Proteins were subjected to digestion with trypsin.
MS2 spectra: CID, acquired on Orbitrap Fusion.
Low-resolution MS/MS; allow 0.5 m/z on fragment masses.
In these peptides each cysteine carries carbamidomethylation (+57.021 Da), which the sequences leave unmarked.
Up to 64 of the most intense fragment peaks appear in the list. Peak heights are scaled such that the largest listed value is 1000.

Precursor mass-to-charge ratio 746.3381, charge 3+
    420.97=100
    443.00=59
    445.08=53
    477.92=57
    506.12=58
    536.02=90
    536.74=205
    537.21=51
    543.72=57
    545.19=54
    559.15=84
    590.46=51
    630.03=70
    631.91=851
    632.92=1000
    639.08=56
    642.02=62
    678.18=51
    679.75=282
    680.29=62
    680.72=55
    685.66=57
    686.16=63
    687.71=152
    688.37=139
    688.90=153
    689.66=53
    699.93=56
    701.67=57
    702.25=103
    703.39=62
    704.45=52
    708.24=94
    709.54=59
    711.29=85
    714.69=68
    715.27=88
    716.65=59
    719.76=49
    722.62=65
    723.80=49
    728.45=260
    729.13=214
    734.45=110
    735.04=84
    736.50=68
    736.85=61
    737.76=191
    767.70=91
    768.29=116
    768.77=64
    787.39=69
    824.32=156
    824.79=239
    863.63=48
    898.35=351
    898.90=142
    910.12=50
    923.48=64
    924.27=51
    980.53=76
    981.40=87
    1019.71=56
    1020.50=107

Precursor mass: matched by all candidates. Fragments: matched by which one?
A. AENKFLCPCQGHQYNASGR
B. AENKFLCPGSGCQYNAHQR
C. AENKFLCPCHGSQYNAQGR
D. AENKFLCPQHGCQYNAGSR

Choose C, AENKFLCPCHGSQYNAQGR. The number of matched b and y ions is 11 for A, 10 for B, 15 for C and 13 for D.

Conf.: high
Explained peaks: y5 545.19 | y6 708.24 | y8 923.48 | y9 980.53 | y12^2+ 687.71 | y13^2+ 768.29 | y14^2+ 824.79 | y15^2+ 898.35 | y10^2+ or b14-18^3+ 559.15